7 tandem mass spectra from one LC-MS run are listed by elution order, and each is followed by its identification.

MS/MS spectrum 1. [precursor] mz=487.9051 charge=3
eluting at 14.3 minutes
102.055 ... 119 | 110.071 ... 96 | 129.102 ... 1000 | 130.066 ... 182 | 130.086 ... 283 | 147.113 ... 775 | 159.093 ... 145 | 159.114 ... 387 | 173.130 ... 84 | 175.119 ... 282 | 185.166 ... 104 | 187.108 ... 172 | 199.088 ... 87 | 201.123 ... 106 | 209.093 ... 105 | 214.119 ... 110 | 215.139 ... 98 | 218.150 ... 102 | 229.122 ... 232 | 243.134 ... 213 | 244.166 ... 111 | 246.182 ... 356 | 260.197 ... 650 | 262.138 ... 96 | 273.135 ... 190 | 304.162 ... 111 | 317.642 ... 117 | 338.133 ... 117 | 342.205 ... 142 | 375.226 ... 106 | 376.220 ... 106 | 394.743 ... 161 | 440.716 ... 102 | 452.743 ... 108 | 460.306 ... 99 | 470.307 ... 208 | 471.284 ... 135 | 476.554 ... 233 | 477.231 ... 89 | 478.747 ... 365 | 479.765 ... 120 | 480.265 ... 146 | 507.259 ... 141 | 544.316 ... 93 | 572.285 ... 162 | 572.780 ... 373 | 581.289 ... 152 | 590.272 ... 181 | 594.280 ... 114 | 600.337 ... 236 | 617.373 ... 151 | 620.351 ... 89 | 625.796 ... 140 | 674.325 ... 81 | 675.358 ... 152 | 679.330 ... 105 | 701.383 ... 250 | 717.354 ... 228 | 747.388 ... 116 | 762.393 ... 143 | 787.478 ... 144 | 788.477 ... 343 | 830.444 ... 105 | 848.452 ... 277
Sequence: NWQETKDDNLAK
Probability correct: 0.90
Mods: none
Error: +2.7 ppm
Matched intensity: 29%
Bonds covered: 5 of 11
Residues the ladder does not order: Q3-E4, T5-L10
Assignments:
147.113 y1
218.150 y2
452.743 y8^2
581.289 y10^2
674.325 y11^2
129.102 y1-H2O
130.086 y1-NH3
201.123 y2-NH3
572.285 y10-H2O^2
572.780 y10-NH3^2
273.135 a2
102.055 imm E
159.093 imm W

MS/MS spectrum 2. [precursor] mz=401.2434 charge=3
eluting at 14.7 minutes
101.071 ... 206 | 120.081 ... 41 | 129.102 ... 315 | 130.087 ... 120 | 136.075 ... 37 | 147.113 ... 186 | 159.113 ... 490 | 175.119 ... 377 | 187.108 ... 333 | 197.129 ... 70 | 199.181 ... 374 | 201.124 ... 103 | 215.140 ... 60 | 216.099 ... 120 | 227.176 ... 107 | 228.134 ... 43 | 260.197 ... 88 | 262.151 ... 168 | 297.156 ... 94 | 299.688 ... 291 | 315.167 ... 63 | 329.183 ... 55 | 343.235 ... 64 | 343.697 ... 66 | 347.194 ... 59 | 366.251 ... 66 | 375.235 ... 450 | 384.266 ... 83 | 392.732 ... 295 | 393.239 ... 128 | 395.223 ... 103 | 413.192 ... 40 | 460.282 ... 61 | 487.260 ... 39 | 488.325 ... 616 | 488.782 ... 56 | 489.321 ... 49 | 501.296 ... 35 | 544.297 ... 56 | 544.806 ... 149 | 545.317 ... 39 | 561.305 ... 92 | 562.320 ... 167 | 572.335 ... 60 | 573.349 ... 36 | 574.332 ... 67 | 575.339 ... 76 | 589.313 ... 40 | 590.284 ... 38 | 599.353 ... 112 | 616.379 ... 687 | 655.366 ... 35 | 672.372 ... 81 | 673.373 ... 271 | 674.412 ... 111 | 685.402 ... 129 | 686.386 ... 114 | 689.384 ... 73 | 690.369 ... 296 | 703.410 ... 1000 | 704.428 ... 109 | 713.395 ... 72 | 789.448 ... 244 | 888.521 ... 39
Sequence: LISVVQGTKEK
Probability correct: 0.99
Mods: none
Error: +0.5 ppm
Matched intensity: 19%
Bonds covered: 5 of 10
Residues the ladder does not order: V5-Q6, G7-E10
Assignments:
147.113 y1
562.320 y5
789.448 y7
395.223 y7^2
888.521 y8
227.176 b2
129.102 y1-H2O
130.087 y1-NH3
672.372 y6-H2O
199.181 a2
101.071 imm Q
Likely co-fragmented peptide: VSQILSR (2+, m/z 401.74): y1 175.119, b2 187.108, y2 262.151, b3 315.167, y3 375.235, y5 616.379, y6 703.410

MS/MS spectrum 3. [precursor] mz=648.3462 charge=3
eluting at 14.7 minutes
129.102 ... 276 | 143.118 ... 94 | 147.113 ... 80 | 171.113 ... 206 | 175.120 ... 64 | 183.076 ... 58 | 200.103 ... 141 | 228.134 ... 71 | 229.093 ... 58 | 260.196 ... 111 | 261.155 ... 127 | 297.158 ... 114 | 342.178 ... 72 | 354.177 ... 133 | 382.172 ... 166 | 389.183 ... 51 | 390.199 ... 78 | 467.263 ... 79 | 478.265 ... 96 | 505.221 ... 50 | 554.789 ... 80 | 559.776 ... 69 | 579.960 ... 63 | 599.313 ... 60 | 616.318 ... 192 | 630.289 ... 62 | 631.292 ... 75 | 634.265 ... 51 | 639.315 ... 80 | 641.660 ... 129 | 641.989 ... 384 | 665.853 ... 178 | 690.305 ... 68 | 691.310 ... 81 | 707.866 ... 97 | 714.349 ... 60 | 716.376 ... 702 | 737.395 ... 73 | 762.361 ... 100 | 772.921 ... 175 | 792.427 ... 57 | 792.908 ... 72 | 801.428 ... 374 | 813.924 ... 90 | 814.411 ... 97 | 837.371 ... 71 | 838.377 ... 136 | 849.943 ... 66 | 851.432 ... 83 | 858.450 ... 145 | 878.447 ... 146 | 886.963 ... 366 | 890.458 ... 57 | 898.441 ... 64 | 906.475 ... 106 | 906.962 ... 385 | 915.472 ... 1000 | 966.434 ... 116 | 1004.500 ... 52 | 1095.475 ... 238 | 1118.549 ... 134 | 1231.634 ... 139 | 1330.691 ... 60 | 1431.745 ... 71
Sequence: LGGNGLTVINNKKEDENK
Probability correct: 0.99
Mods: none
Error: +2.5 ppm
Matched intensity: 67%
Bonds covered: 17 of 17
Residues the ladder does not order: none
Assignments:
147.113 y1
261.155 y2
390.199 y3
505.221 y4
634.265 y5
762.361 y6
890.458 y7
1004.500 y8
1118.549 y9
559.776 y9^2
1231.634 y10
616.318 y10^2
1330.691 y11
665.853 y11^2
1431.745 y12
716.376 y12^2
772.921 y13^2
801.428 y14^2
858.450 y15^2
886.963 y16^2
915.472 y17^2
171.113 b2
228.134 b3
342.178 b4
129.102 y1-H2O
707.866 y12-NH3^2
792.427 y14-H2O^2
792.908 y14-NH3^2
849.943 y15-NH3^2
878.447 y16-NH3^2
906.475 y17-H2O^2
906.962 y17-NH3^2
382.172 b5-NH3
143.118 a2
229.093 NN internal

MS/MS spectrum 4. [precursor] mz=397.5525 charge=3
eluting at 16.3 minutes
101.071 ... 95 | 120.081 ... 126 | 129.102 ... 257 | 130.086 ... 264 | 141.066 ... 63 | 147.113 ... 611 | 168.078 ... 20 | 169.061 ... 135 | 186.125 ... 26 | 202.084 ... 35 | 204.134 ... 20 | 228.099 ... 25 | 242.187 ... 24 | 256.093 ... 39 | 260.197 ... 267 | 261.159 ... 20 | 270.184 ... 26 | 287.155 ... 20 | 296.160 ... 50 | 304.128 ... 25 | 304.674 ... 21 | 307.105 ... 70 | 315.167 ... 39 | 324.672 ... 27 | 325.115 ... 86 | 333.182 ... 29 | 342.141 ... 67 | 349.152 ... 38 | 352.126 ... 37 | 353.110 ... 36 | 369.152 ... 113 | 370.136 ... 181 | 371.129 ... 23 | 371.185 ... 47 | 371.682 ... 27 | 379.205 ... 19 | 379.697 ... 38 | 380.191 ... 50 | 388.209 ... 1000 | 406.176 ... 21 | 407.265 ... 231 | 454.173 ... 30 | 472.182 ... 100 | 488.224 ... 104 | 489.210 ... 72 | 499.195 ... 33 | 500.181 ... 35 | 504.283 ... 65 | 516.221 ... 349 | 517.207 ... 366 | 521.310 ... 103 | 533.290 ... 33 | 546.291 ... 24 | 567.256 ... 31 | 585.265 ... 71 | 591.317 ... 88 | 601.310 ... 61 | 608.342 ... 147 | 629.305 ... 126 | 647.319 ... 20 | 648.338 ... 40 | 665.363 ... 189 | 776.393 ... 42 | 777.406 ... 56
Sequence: VGKEPFTVEGK
Probability correct: 0.99
Mods: none
Error: +1.2 ppm
Matched intensity: 23%
Bonds covered: 6 of 10
Residues the ladder does not order: G2-E4, P5-F6, T7-V8
Assignments:
147.113 y1
204.134 y2
333.182 y3
533.290 y5
777.406 y7
546.291 y10^2
130.086 y1-NH3
186.125 y2-H2O
315.167 y3-H2O
129.102 a2
120.081 imm F
Likely co-fragmented peptide: QGSNFLK (2+, m/z 397.21): y2 260.197, y3 407.265, y4 521.310, y5 608.342, b6 647.319, y6 665.363

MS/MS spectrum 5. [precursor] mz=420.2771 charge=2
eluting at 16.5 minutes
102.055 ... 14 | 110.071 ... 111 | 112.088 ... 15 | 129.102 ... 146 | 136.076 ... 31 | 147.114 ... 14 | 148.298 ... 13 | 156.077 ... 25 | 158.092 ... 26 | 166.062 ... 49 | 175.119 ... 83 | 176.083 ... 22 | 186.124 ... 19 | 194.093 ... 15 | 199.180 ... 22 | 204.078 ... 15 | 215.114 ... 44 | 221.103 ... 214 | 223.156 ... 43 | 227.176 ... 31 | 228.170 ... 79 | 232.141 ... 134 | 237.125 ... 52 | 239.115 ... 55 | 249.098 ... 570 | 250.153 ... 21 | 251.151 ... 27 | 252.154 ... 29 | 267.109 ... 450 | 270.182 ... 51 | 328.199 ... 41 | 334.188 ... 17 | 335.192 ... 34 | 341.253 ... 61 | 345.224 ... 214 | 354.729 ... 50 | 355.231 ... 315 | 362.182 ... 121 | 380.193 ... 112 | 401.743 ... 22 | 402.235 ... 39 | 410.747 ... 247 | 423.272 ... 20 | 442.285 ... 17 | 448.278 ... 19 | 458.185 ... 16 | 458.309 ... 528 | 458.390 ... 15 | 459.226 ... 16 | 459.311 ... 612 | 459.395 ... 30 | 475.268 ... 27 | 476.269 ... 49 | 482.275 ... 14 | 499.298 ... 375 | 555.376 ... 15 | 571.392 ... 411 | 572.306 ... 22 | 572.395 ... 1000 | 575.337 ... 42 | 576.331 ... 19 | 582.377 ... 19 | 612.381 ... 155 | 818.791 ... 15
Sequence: VKIPIGGR
Probability correct: 0.90
Mods: none
Error: +0.9 ppm
Matched intensity: 14%
Bonds covered: 4 of 7
Residues the ladder does not order: V1-K2, P4-G6
Assignments:
175.119 y1
232.141 y2
499.298 y5
250.153 y5^2
612.381 y6
228.170 b2
341.253 b3
158.092 y1-NH3
215.114 y2-NH3
482.275 y5-NH3
112.088 imm R-NH3
Likely co-fragmented peptide: EHILLGR (2+, m/z 419.25): b2 267.109, y3 345.224, b3 380.193, y4 458.309, y5 571.392

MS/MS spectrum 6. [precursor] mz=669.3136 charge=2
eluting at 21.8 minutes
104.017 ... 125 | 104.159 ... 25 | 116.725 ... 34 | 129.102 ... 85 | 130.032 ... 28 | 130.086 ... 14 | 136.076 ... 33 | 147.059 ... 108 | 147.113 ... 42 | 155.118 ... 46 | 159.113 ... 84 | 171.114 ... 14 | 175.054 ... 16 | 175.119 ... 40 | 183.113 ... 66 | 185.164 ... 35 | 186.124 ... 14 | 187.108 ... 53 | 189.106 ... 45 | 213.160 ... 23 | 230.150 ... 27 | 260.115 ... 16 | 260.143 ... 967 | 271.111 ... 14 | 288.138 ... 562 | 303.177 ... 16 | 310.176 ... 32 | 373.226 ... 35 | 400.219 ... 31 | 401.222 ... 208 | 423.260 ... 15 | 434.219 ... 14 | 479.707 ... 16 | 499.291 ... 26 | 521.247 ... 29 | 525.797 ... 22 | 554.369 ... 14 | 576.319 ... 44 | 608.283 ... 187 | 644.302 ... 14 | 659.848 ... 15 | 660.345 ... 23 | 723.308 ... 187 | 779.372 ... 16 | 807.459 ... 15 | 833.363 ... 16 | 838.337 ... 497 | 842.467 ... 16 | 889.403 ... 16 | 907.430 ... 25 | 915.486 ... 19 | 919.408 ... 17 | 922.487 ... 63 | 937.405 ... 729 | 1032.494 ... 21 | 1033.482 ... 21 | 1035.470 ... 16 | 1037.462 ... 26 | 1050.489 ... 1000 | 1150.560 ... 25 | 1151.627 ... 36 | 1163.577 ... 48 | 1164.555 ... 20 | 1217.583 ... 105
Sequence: C[+71.0371]IIVDDSSMQR
Probability correct: 0.90
Assignments:
175.119 y1
303.177 y2
434.219 y3
521.247 y4
608.283 y5
723.308 y6
838.337 y7
937.405 y8
1050.489 y9
1163.577 y10
288.138 b2
401.222 b3
147.059 a1
260.143 a2
373.226 a3
185.164 IV-CO internal
213.160 IV internal
Likely co-fragmented peptide: SVTKDEALALYK (2+, m/z 669.37): y1 147.113, b2 187.108, y2 310.176, y3 423.260, y7 807.459, y8 922.487, y10 1151.627

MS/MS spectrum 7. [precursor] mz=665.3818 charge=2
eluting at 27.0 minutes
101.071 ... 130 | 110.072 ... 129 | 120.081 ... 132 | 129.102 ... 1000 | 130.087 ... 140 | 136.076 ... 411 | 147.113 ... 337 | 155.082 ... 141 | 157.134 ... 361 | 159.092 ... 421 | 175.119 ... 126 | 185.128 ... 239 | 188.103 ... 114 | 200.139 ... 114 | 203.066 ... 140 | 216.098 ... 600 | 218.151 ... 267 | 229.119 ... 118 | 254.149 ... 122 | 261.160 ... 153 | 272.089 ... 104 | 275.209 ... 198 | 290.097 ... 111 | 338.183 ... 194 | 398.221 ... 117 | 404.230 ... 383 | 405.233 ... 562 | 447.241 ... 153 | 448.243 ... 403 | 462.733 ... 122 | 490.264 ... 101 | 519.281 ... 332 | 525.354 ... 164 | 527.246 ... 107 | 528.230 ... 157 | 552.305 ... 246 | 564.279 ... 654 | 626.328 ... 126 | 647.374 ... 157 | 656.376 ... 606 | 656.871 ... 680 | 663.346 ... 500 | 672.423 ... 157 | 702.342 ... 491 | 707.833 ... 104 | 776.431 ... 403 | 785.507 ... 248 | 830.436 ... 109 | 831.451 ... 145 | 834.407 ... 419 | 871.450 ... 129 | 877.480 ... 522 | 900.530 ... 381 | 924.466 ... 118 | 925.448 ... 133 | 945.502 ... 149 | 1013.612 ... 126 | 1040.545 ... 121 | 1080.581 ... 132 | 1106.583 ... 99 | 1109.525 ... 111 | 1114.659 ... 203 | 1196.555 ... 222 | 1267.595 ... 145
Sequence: QSTLDLFHIKK
Probability correct: 0.99
Mods: none
Error: +2.9 ppm
Matched intensity: 40%
Bonds covered: 8 of 10
Residues the ladder does not order: Q1-S2, H8-I9
Assignments:
147.113 y1
275.209 y2
525.354 y4
672.423 y5
785.507 y6
900.530 y7
1013.612 y8
1114.659 y9
216.098 b2
129.102 y1-H2O
130.087 y1-NH3
527.246 b5-H2O
528.230 b5-NH3
924.466 b8-H2O
925.448 b8-NH3
462.733 b8-H2O^2
519.281 b9-H2O^2
101.071 a1
188.103 a2
656.376 precursor-H2O^2
656.871 precursor-NH3^2
398.221 LFH internal
110.072 imm H
120.081 imm F

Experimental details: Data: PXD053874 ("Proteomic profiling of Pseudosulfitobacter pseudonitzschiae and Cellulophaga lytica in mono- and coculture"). Organisms in this study: Cellulophaga lytica and Pseudosulfitobacter pseudonitzschiae. Sample conditions: material: cells from agar colonies; medium: RMAR agar (1.2% agar). Protease used: trypsin. MS2 spectra: HCD, acquired on Orbitrap Exploris 480.